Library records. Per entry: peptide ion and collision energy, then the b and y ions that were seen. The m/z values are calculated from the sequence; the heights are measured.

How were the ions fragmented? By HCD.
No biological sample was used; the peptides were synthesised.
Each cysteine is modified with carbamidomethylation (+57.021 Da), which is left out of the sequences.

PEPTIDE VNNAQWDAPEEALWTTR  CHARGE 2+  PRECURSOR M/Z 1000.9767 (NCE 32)
1673.792: 5 <y14>; 1602.755: 16 <y13>; 1474.696: 56 <y12>; 1288.617: 56 <y11>; 1173.590: 66 <y10>; 1102.553: 100 <y9>; 1005.500: 4 <y8>; 899.401: 3 <b8>;
876.457: 10 <y7>; 828.363: 3 <b7>; 747.415: 15 <y6>; 713.337: 6 <b6>; 676.378: 9 <y5>; 563.294: 19 <y4>; 551.780: 2 <y9++>; 527.257: 8 <b5>;
399.199: 18 <b4>; 377.214: 17 <y3>; 328.162: 21 <b3>; 276.167: 6 <y2>; 214.119: 20 <b2>; 175.119: 6 <y1>

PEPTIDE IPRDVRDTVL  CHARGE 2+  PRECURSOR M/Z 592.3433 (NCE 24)
817.441: 11 <y7>; 702.414: 100 <y6>; 535.801: 66 <y9++>; 526.796: 35 <b9++>; 487.275: 11 <y8++>; 482.272: 89 <b4>; 477.262: 9 <b8++>; 426.738: 66 <b7++>;
369.224: 8 <b6++>; 367.245: 7 <b3>; 132.102: 5 <y1>

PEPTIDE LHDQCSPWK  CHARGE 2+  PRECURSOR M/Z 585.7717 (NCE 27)
1057.452: 2 <y8>; 1024.431: 5 <b8>; 920.393: 75 <y7>; 838.351: 1 <b7>; 805.366: 11 <y6>; 741.298: 6 <b6>; 677.308: 5 <y5>; 654.266: 2 <b5>;
529.230: 100 <y8++>; 517.277: 5 <y4>; 494.236: 2 <b4>; 430.245: 11 <y3>; 419.679: 1 <b7++>; 371.153: 1 <b6++>; 366.177: 8 <b3>; 333.192: 3 <y2>;
251.150: 51 <b2>; 147.113: 7 <y1>

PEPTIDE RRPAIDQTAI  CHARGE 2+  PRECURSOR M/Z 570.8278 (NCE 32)
984.547: 1 <y9>; 837.469: 1 <b7>; 828.446: 3 <y8>; 709.410: 12 <b6>; 594.383: 1 <b5>; 505.281: 16 <b9++>; 469.762: 15 <b8++>; 432.245: 4 <y4>;
419.238: 10 <b7++>; 355.209: 100 <b6++>; 313.210: 5 <b2>; 304.187: 1 <y3>; 297.695: 1 <b5++>; 203.139: 5 <y2>; 132.102: 4 <y1>

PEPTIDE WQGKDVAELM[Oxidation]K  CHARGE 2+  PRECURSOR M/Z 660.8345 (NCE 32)
1174.556: 2 <b10>; 1134.582: 8 <y10>; 1027.521: 12 <b9>; 1006.524: 100 <y9>; 949.502: 10 <y8>; 914.437: 16 <b8>; 821.407: 41 <y7>; 785.394: 7 <b7>;
714.357: 14 <b6>; 706.380: 20 <y6>; 615.289: 11 <b5>; 607.312: 33 <y5>; 587.782: 2 <b10++>; 567.795: 18 <y10++>; 536.275: 25 <y4>; 514.264: 5 <b9++>;
503.766: 5 <y9++>; 500.262: 10 <b4>; 475.255: 4 <y8++>; 457.722: 6 <b8++>; 407.232: 34 <y3>; 372.167: 12 <b3>; 315.145: 63 <b2>; 294.148: 55 <y2>;
147.113: 32 <y1>

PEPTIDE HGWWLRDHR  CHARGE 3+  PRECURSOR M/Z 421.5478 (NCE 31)
951.458: 9 <b7>; 567.246: 6 <b4>; 563.289: 43 <y8++>; 544.762: 4 <b8++>; 534.778: 9 <y7++>; 476.233: 26 <b7++>; 441.738: 2 <y6++>; 427.205: 3 <y3>;
418.719: 2 <b6++>; 381.167: 5 <b3>; 312.178: 100 <y2>; 195.088: 22 <b2>; 175.119: 49 <y1>

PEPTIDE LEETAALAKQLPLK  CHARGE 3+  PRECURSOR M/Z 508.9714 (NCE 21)
910.608: 1 <y8>; 797.524: 1 <y7>; 726.487: 1 <y6>; 706.411: 38 <y13++>; 641.890: 100 <y12++>; 615.298: 1 <b6>; 598.392: 1 <y5>; 584.832: 1 <b11++>;
577.369: 11 <y11++>; 528.290: 1 <b10++>; 526.845: 3 <y10++>; 491.326: 1 <y9++>; 470.334: 1 <y4>; 455.808: 1 <y8++>; 399.266: 1 <y7++>; 372.177: 2 <b3>;
363.747: 1 <y6++>; 357.250: 1 <y3>; 260.197: 1 <y2>; 243.134: 32 <b2>; 147.113: 1 <y1>

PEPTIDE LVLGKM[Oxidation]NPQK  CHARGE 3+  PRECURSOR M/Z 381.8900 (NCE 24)
818.419: 9 <y7>; 633.302: 6 <y5>; 515.789: 22 <y9++>; 486.267: 3 <y4>; 466.255: 100 <y8++>; 409.713: 29 <y7++>; 381.202: 10 <y6++>; 372.224: 4 <y3>;
213.160: 16 <b2>; 147.113: 8 <y1>

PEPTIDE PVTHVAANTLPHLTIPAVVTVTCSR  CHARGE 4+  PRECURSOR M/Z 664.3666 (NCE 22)
1017.081: 4 <b20++>; 1004.552: 3 <b10>; 966.557: 21 <b19++>; 917.023: 85 <b18++>; 867.489: 69 <b17++>; 825.953: 2 <y15++>; 822.414: 22 <y7>; 783.444: 36 <b15++>;
745.095: 5 <b22+++>; 726.902: 4 <b14++>; 723.345: 87 <y6>; 678.390: 28 <b20+++>; 676.378: 3 <b7>; 660.363: 63 <y18+++>; 644.707: 15 <b19+++>; 622.298: 51 <y5>;
611.684: 21 <b18+++>; 578.661: 10 <b17+++>; 554.982: 4 <b16+++>; 545.290: 3 <y10++>; 534.303: 2 <b5>; 523.229: 100 <y4>; 522.631: 2 <b15+++>; 461.245: 3 <y8++>;
422.182: 24 <y3>; 411.711: 24 <y7++>; 362.176: 17 <y6++>; 311.652: 4 <y5++>; 262.151: 6 <y2>; 262.118: 2 <y4++>; 197.128: 2 <b2>; 175.119: 2 <y1>

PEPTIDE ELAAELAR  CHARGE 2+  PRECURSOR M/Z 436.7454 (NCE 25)
743.441: 3 <y7>; 630.357: 100 <y6>; 559.320: 65 <y5>; 514.251: 1 <b5>; 488.283: 73 <y4>; 385.208: 3 <b4>; 372.224: 2 <y7++>; 359.240: 42 <y3>;
315.682: 12 <y6++>; 314.171: 5 <b3>; 280.164: 7 <y5++>; 246.156: 17 <y2>; 244.645: 1 <y4++>; 243.134: 16 <b2>; 175.119: 6 <y1>

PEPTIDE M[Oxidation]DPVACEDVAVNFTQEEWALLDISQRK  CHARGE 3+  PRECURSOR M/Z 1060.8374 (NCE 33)
1978.003: 11 <y16>; 1716.891: 16 <y14>; 1615.844: 12 <y13>; 1487.785: 20 <y12>; 1361.661: 7 <y23++>; 1358.743: 23 <y11>; 1246.127: 6 <y21++>; 1229.700: 48 <y10>;
1203.502: 10 <b11>; 1124.092: 5 <y19++>; 1104.434: 10 <b10>; 1074.558: 11 <y18++>; 1043.621: 68 <y9>; 1039.039: 8 <y17++>; 1033.396: 7 <b9>; 989.505: 10 <y16++>;
972.584: 66 <y8>; 934.328: 7 <b8>; 859.500: 65 <y7>; 858.949: 5 <y14++>; 746.416: 77 <y6>; 690.259: 10 <b6>; 631.389: 100 <y5>; 530.228: 29 <b5>;
522.314: 5 <y9++>; 518.305: 53 <y4>; 459.191: 47 <b4>; 431.272: 12 <y3>; 360.122: 46 <b3>; 303.214: 8 <y2>; 263.070: 82 <b2>; 147.113: 7 <y1>

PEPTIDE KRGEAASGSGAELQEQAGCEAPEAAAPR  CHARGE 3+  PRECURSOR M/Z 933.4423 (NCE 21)
1584.707: 3 <y15>; 1471.714: 2 <b15>; 1342.671: 3 <b14>; 1327.606: 11 <y13>; 1264.078: 19 <b26++>; 1257.562: 4 <y26++>; 1229.051: 19 <y25++>; 1228.559: 18 <b25++>;
1214.612: 7 <b13>; 1199.547: 27 <y12>; 1193.040: 8 <b24++>; 1128.510: 58 <y11>; 1101.528: 8 <b12>; 1093.493: 4 <y22++>; 1071.489: 14 <y10>; 1049.977: 2 <y21++>;
1044.474: 85 <b21++>; 1008.956: 34 <b20++>; 972.486: 5 <b11>; 944.434: 25 <b19++>; 911.458: 22 <y9>; 864.419: 29 <b18++>; 849.399: 5 <y16++>; 835.908: 100 <b17++>;
800.390: 68 <b16++>; 792.857: 7 <y15++>; 782.416: 32 <y8>; 736.360: 42 <b15++>; 728.828: 6 <y14++>; 711.378: 81 <y7>; 700.374: 3 <b7>; 671.839: 31 <b14++>;
664.307: 8 <y13++>; 613.342: 6 <b6>; 607.810: 17 <b13++>; 564.759: 3 <y11++>; 551.268: 11 <b12++>; 536.248: 3 <y10++>; 486.746: 2 <b11++>; 485.283: 18 <y5>;
471.267: 4 <b4>; 414.246: 9 <y4>; 356.193: 6 <y7++>; 343.209: 25 <y3>; 285.203: 3 <b2>; 272.172: 37 <y2>; 175.119: 4 <y1>

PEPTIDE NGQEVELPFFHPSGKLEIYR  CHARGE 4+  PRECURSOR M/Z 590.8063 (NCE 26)
916.988: 17 <y15++>; 852.467: 24 <y14++>; 795.925: 100 <y13++>; 749.392: 11 <y19+++>; 747.399: 35 <y12++>; 693.393: 5 <y5>; 687.698: 7 <y17+++>; 673.864: 7 <y11++>;
644.684: 17 <y16+++>; 611.661: 15 <y15+++>; 600.330: 12 <y10++>; 580.309: 5 <y4>; 568.647: 33 <y14+++>; 531.801: 15 <y9++>; 530.952: 82 <y13+++>; 483.274: 7 <y8++>;
449.579: 3 <y11+++>; 429.173: 11 <b4>; 300.130: 19 <b3>; 175.119: 10 <y1>; 172.072: 12 <b2>